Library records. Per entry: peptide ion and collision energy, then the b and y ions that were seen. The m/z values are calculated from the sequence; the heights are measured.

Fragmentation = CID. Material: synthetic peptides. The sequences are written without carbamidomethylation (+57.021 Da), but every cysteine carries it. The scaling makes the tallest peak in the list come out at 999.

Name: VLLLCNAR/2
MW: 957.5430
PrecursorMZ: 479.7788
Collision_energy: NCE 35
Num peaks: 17
175.119 15 y1
213.160 371 b2
246.156 16 y2
260.618 5 y4²⁺
317.160 10 y5²⁺
326.244 254 b3
360.199 73 y3
373.703 529 y6²⁺
430.245 97 y7²⁺
439.328 147 b4
520.230 532 y4
599.359 37 b5
633.314 553 y5
713.401 8 b6
746.398 999 y6
784.439 12 b7
859.482 24 y7

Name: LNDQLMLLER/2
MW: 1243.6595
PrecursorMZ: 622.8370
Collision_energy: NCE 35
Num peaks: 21
175.119 13 y1
228.134 136 b2
304.162 360 y2
331.189 1 y5²⁺
343.161 114 b3
417.246 555 y3
451.760 24 y7²⁺
471.220 188 b4
509.273 58 y8²⁺
530.330 672 y4
566.295 141 y9²⁺
584.304 304 b5
661.370 999 y5
715.344 192 b6
774.454 475 y6
828.428 199 b7
902.513 217 y7
941.512 180 b8
1017.540 632 y8
1070.555 101 b9
1131.583 40 y9

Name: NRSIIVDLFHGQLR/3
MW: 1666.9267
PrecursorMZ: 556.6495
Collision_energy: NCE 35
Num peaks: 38
175.119 29 y1
179.595 5 b3²⁺
236.137 5 b4²⁺
237.145 1 y4²⁺
271.151 27 b2
288.203 45 y2
305.675 702 y5²⁺
342.214 11 b6²⁺
358.183 15 b3
379.209 173 y6²⁺
399.727 60 b7²⁺
416.262 56 y3
435.751 540 y7²⁺
456.269 101 b8²⁺
471.267 124 b4
473.283 999 y4
493.264 95 y8²⁺
529.803 258 b9²⁺
542.799 104 y9²⁺
584.352 299 b5
598.333 252 b10²⁺
599.341 57 y10²⁺
610.342 784 y5
626.844 83 b11²⁺
655.883 33 y11²⁺
683.420 107 b6
690.873 125 b12²⁺
699.399 67 y12²⁺
747.415 103 b13²⁺
757.410 306 y6
777.449 35 y13²⁺
798.447 796 b7
870.494 42 y7
911.531 338 b8
985.521 72 y8
1058.599 369 b9
1084.590 12 y9
1197.674 5 y10

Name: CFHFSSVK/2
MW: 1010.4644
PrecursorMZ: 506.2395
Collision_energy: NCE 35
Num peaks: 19
147.113 54 y1
246.181 38 y2
284.160 14 y5²⁺
308.106 177 b2
333.213 71 y3
340.136 5 b5²⁺
352.690 667 y6²⁺
383.652 30 b6²⁺
420.245 262 y4
426.224 78 y7²⁺
433.187 25 b7²⁺
445.165 303 b3
567.314 592 y5
592.234 94 b4
679.266 68 b5
704.373 999 y6
766.298 84 b6
851.441 43 y7
865.366 213 b7

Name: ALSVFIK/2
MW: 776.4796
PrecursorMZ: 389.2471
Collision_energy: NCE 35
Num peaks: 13
147.113 13 y1
185.128 273 b2
260.197 9 y2
272.160 22 b3
297.186 6 y5²⁺
353.729 26 y6²⁺
371.229 6 b4
407.265 25 y3
506.334 36 y4
518.297 6 b5
593.366 999 y5
631.381 13 b6
706.450 14 y6

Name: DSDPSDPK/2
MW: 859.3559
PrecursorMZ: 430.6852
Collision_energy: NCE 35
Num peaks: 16
147.113 39 y1
203.066 256 b2
244.166 583 y2
272.142 301 y5²⁺
318.093 322 b3
329.656 126 y6²⁺
359.193 64 y3
373.172 56 y7²⁺
415.146 58 b4
446.225 32 y4
502.178 24 b5
543.277 999 y5
617.205 562 b6
658.304 602 y6
714.258 31 b7
745.336 6 y7

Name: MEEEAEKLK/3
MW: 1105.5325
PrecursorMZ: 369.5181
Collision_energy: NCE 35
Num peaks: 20
147.113 31 y1
194.650 9 y3²⁺
259.171 32 y4²⁺
260.197 48 y2
261.090 143 b2
294.689 152 y5²⁺
359.211 44 y6²⁺
388.292 65 y3
390.133 20 b3
423.732 294 y7²⁺
424.179 175 b7²⁺
488.253 999 y8²⁺
517.334 50 y4
519.176 45 b4
588.372 56 y5
590.213 12 b5
717.414 31 y6
719.255 12 b6
846.457 1 y7
847.350 12 b7

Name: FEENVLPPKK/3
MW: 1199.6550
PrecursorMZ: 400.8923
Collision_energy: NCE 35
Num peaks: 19
147.113 18 y1
235.160 88 y4²⁺
275.208 6 y2
277.118 60 b2
291.702 28 y5²⁺
341.237 29 y6²⁺
372.261 112 y3
406.161 4 b3
462.779 162 y8²⁺
469.313 999 y4
520.204 52 b4
527.301 90 y9²⁺
582.397 32 y5
619.272 502 b5
681.466 3 y6
732.356 20 b6
795.509 1 y7
829.409 1 b7
924.551 1 y8

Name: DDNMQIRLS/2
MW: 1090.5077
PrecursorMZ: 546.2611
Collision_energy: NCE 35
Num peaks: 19
219.134 173 y2
231.061 50 b2
308.692 13 y5²⁺
345.104 128 b3
374.213 73 y6²⁺
375.235 812 y3
431.234 999 y7²⁺
437.198 299 b7²⁺
476.145 313 b4
488.319 679 y4
488.748 679 y8²⁺
604.203 231 b5
616.378 452 y5
717.287 466 b6
747.418 132 y6
861.461 91 y7
873.388 515 b7
976.488 9 y8
986.472 134 b8

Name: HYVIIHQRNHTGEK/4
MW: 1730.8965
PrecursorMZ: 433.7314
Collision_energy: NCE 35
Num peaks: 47
147.113 73 y1
151.068 1 b2²⁺
167.092 5 y3²⁺
191.099 3 y5³⁺
200.603 10 b3²⁺
217.616 10 y4²⁺
229.114 2 y6³⁺
255.147 10 b6³⁺
257.145 7 b4²⁺
276.155 17 y2
281.147 5 y7³⁺
286.145 19 y5²⁺
301.130 136 b2
323.834 20 y8³⁺
333.177 55 y3
343.167 15 y6²⁺
369.520 175 y9³⁺
382.216 132 b6²⁺
387.881 60 b9³⁺
400.198 82 b3
407.215 111 y10³⁺
421.217 205 y7²⁺
433.567 4 b10³⁺
444.909 27 y11³⁺
446.245 42 b7²⁺
467.250 114 b11³⁺
477.932 196 y12³⁺
485.247 292 y8²⁺
486.257 267 b12³⁺
513.282 228 b4
529.271 999 b13³⁺
532.286 284 y13³⁺
553.776 386 y9²⁺
571.283 25 y5
581.317 56 b9²⁺
610.318 136 y10²⁺
626.366 148 b5
649.847 41 b10²⁺
666.860 172 y11²⁺
685.326 9 y6
700.371 10 b11²⁺
716.394 50 y12²⁺
728.881 3 b12²⁺
763.425 9 b6
841.427 4 y7
969.486 1 y8
1047.585 1 b8